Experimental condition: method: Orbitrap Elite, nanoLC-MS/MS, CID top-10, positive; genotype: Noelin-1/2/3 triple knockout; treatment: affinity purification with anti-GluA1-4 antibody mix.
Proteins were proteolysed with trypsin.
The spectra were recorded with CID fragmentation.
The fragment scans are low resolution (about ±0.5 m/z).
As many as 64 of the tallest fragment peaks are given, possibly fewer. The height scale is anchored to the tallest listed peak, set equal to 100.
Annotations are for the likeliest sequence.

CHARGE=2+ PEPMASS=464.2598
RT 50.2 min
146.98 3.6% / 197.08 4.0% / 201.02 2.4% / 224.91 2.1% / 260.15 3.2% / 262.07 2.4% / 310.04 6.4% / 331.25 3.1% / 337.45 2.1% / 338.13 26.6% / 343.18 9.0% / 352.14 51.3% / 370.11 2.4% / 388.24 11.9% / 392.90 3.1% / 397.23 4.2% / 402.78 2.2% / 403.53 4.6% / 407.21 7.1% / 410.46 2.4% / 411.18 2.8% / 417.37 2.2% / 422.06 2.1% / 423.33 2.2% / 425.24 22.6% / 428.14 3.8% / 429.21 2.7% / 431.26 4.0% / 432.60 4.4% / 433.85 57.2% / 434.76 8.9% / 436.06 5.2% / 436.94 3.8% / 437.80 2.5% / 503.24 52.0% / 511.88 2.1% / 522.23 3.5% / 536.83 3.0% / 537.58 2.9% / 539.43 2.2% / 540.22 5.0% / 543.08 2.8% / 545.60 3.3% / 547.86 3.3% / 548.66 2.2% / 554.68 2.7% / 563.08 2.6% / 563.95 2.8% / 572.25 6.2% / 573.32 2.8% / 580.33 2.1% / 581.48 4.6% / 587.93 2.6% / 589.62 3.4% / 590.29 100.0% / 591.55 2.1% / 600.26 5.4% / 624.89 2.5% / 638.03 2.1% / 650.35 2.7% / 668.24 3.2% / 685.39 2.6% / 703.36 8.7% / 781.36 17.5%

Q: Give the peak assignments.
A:
  590.29 y5
  503.24 y4
  352.14 y6(2+)
  338.13 b3
  425.24 b4
  781.36 b7
  388.24 y3
  343.18 y6-H2O(2+)
  703.36 y6
  407.21 b4-H2O
  572.25 y5-H2O
  540.22 b5
  197.08 a2
  146.98 y1
  522.23 b5-H2O
  260.15 y2
  668.24 b6
  650.35 b6-H2O
  685.39 y6-H2O

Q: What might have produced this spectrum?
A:
1. [Gln->pyro-Glu]-QILSDQLK (high, 99%)

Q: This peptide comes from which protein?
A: Intersectin-1 (Itsn1, Q9Z0R4, Mus musculus), residues 545 to 552; number of other genes with the same peptide: 1.